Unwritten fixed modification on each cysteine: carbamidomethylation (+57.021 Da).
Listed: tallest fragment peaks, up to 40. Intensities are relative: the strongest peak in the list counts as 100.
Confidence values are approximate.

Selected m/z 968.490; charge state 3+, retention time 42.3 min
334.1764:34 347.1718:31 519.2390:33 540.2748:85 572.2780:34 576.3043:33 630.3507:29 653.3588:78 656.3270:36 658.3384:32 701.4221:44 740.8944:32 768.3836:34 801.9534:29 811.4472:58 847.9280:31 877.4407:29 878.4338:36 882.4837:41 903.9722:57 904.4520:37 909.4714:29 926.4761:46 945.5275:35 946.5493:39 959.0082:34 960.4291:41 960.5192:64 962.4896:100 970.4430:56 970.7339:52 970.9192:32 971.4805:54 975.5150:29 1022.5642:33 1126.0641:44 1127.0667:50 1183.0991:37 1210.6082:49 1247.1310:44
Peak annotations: {"y19^2": 1126.0641, "b5": 540.2748, "b6": 653.3588, "b8": 909.4714, "b9": 1022.5642, "p-H2O^3": 962.4896}
First choice: PNSLQLQQLSDSLEGTLFYDELHKK
Confidence in the match: 60%
Also possible: something unlisted (40%)
Neutral mass: 2902.448 Da

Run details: The sample comes from Flavobacterium sp. F52. Sample conditions: strain: DSM2064 (UW101); material: whole cells; medium: minimal A medium with xyloglucan. The peptides come from proteins digested with trypsin. The instrument used was Orbitrap Fusion.